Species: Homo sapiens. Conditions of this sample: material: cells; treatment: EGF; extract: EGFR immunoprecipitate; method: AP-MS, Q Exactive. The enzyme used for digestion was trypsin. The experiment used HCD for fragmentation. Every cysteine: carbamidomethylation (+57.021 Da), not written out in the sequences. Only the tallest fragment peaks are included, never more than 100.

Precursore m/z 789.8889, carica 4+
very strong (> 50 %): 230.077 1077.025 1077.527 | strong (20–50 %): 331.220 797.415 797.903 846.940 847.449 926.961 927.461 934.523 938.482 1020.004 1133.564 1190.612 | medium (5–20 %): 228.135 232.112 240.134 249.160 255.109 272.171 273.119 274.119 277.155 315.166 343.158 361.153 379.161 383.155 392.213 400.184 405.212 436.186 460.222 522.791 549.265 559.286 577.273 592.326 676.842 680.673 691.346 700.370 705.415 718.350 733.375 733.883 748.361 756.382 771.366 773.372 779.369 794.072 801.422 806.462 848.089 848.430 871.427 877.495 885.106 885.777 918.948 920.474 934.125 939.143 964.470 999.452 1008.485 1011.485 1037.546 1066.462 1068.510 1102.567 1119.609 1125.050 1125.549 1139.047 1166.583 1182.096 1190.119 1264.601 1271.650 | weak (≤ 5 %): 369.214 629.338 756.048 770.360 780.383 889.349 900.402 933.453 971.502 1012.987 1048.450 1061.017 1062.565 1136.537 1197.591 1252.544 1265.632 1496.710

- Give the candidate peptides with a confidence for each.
  DNIGSQYLLNWCVQIAKGMNYLEDRR
Probability: 0.99

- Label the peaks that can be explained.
  331.220 [y2], 577.273 [y9++], 676.842 [y11++], 733.375 [y12++], 797.415 [y13++], 846.940 [y14++], 926.961 [y15++], 1020.004 [y16++], 1077.025 [y17++], 718.350 [y17+++], 1133.564 [y18++], 756.048 [y18+++], 1190.119 [y19++], 1271.650 [y20++], 848.089 [y20+++], 230.077 [b2], 343.158 [b3], 400.184 [b4], 1136.537 [y9-NH3], 1264.601 [y10-NH3], 1011.485 [y16-NH3++], 1068.510 [y17-NH3++], 1125.050 [y18-NH3++], 383.155 [b4-NH3], 315.166 [a3], 255.109 [internal GSQ-H2O], 273.119 [internal GSQ], 361.153 [internal SQY-H2O], 379.161 [internal SQY], 405.212 [internal QYL], 436.186 [internal GSQY], 733.883 [y12++ isotope], 847.449 [y14++ isotope], 848.430 [y20+++ isotope], 927.461 [y15++ isotope], 1077.527 [y17++ isotope], 1125.549 [y18-NH3++ isotope], 1190.612 [y19++ isotope]

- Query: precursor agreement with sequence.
  The calculated m/z is 789.8893, so the error is -0.5 ppm.

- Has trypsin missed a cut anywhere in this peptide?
  Count: 2. Location: after K17 and R25.

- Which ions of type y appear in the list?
  y2, y9, y11, y12, y13, y14, y15, y16, y17, y18, y19 and y20.